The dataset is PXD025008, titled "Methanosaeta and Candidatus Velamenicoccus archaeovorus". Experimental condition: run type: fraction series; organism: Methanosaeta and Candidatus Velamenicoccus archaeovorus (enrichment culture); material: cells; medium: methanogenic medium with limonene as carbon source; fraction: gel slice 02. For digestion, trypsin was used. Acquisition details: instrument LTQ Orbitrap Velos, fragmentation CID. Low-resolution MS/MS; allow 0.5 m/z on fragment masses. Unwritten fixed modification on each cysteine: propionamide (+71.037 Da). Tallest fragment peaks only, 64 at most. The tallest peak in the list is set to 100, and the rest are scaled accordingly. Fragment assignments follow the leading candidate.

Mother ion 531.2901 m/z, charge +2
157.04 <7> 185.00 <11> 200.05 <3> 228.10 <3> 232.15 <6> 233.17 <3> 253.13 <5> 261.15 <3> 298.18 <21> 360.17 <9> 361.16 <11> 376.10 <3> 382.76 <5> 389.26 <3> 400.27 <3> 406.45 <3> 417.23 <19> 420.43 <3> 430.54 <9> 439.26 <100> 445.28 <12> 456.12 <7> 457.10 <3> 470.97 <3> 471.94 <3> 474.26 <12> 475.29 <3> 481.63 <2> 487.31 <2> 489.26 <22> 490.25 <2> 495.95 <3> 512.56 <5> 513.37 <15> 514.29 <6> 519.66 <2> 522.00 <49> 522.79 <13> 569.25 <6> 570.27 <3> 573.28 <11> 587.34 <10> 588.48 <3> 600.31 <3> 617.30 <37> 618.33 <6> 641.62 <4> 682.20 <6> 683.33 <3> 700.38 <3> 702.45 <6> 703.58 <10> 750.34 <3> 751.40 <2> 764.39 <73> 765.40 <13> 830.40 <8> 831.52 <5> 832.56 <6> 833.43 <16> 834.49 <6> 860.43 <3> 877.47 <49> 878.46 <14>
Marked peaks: 232.15: y2 +GR; 360.17: y3 +Q; 489.26: y4 +E; 617.30: y5 +Q; 764.39: y6 +F; 877.47: y7 +L; 439.26: y7(2+); 185.00: b2 +AI; 298.18: b3 +L; 445.28: b4 +F; 573.28: b5 +Q; 702.45: b6 +E; 830.40: b7 +Q; 600.31: y5-NH3; 860.43: y7-NH3; 417.23: a4; 522.00: p-H2O(2+); 490.25: y4 iso1; 618.33: y5 iso1; 765.40: y6 iso1; 831.52: b7 iso1; 878.46: y7 iso1
Suggested sequence: AILFQEQGR
Conf.: firm, 99%
PTMs: none
Calculated mass: 1060.5665 Da
Error: -0.8 ppm
Bonds covered: 6 of 8